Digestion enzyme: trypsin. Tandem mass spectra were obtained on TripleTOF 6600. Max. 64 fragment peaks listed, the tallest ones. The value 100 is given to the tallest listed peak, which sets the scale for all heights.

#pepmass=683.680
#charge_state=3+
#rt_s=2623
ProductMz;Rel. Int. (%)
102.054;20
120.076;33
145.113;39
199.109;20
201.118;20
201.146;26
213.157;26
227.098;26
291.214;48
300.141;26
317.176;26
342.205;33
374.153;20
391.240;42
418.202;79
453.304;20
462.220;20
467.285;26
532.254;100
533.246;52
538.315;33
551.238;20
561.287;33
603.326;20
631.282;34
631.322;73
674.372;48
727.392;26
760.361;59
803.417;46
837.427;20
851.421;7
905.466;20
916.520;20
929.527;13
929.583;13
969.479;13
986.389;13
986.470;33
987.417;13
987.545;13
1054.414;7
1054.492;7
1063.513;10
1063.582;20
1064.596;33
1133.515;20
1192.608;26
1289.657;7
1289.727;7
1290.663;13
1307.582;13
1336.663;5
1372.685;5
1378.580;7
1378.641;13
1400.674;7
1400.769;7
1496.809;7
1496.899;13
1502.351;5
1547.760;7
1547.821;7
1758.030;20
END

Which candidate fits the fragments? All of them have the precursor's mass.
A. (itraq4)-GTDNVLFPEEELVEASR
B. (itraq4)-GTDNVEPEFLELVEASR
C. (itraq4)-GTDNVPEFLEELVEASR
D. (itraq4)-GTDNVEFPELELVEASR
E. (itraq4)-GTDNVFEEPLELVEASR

B
b and y ions with a match: 5 for A, 12 for B, 6 for C, 9 for D and 7 for E.

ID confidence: 99%
Annotation:
m/z 102.054: imm E
m/z 418.202: b3
m/z 532.254: b4
m/z 631.322: b5
m/z 674.372: y6
m/z 760.361: b6
m/z 803.417: y7
m/z 916.520: y8
m/z 986.470: b8
m/z 1063.582: y9
m/z 1133.515: b9
m/z 1192.608: y10
m/z 1289.657: y11